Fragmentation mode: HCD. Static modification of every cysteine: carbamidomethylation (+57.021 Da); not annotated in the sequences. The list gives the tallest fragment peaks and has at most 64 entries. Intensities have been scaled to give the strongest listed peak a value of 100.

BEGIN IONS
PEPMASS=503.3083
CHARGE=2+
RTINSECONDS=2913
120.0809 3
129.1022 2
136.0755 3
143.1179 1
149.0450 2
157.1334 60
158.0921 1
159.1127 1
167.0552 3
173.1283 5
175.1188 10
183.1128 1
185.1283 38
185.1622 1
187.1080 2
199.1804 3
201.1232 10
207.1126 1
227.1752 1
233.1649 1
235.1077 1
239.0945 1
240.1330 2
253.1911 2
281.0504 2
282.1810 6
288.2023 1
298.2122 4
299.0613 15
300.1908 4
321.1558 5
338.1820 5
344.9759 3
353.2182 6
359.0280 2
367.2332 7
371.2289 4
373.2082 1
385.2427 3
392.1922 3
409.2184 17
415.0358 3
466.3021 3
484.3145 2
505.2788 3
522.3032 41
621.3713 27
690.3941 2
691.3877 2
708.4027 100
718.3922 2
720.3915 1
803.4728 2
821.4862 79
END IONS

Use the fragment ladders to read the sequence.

In neutral form, the 2+ precursor at m/z 503.3083 has a mass of 1004.602 Da.

Start at 19.018 (water plus a proton) and follow the y series from the C-terminus:
y1 175.1188: +156.1010 = R
y2 338.1820: +163.0632 = Y
y3 409.2184: +71.0364 = A
y4 522.3032: +113.0848 = L/I
y5 621.3713: +99.0681 = V
y6 708.4027: +87.0314 = S
y7 821.4862: +113.0835 = L/I
Remainder from the last y ion to MH+: 184.12 = possibly A + L/I

The b-ion series, read from the N-terminus, with a start of 1.007 (one proton):
b2 185.1283: +184.1210 = possibly A + L/I
b3 298.2122: +113.0839 = L/I
b4 385.2427: +87.0305 = S
b5 484.3145: +99.0718 = V

Partial sequence: <184.1210>LSVLAYR. L stands for leucine or isoleucine, which have the same mass.

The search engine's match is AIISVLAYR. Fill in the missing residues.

AI accounts for the 184.1210 gap (calc. 184.121).
Total: 1004.602 Da calculated, 1004.602 Da from the precursor.

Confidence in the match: 99%
Ions assigned: {"136.08": "Y immonium", "157.13": "a2", "158.09": "y1-NH3", "159.11": "int(SV-CO)", "173.13": "int(IS-CO)", "175.12": "y1", "183.11": "int(IS-H2O)", "185.13": "b2", "187.11": "int(SV)", "199.18": "int(II-CO)", "201.12": "int(IS)", "207.11": "int(AY-CO)", "227.18": "int(II)", "235.11": "int(AY)", "282.18": "int(ISV-H2O)", "298.21": "b3", "300.19": "int(ISV)", "321.16": "y2-NH3", "338.18": "y2", "367.23": "b4-H2O", "371.23": "int(SVLA)", "385.24": "b4", "392.19": "y3-NH3", "409.22": "y3", "466.30": "b5-H2O", "484.31": "b5", "505.28": "y4-NH3", "522.30": "y4", "621.37": "y5", "690.39": "y6-H2O", "708.40": "y6", "803.47": "y7-H2O", "821.49": "y7"}